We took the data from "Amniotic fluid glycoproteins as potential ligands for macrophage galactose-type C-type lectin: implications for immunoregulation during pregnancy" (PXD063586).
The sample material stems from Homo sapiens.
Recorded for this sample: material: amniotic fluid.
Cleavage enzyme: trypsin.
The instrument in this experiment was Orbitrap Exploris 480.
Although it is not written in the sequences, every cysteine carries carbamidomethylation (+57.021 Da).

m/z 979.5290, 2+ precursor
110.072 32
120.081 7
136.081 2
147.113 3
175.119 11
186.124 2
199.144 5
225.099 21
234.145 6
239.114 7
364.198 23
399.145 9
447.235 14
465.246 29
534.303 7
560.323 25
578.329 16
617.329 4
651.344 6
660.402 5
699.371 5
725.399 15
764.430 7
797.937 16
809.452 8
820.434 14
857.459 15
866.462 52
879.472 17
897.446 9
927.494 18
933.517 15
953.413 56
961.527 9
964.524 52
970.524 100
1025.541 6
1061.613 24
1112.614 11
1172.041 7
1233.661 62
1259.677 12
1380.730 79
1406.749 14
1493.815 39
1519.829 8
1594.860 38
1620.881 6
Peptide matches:
1) [Delta:H(2)C(2)]-SLHTLFGDKLCTVATLR, probability 0.80
Fragment assignments: 110.07: imm H, 120.08: imm F, 175.12: y1+, 199.14: a2+, 239.11: HT internal, 364.20: b3+, 447.24: b4-H2O+, 465.25: b4+, 560.32: b5-H2O+, 578.33: b5+, 617.33: y11++, 660.40: y6+, 725.40: b6+, 797.94: y14++, 820.43: y7+, 857.46: y15-H2O++, 866.46: y15++, 897.45: b8+, 933.52: y8+, 970.52: p-H2O++, 1025.54: b9+, 1061.61: y9+, 1233.66: y11+, 1380.73: y12+, 1493.82: y13+, 1594.86: y14+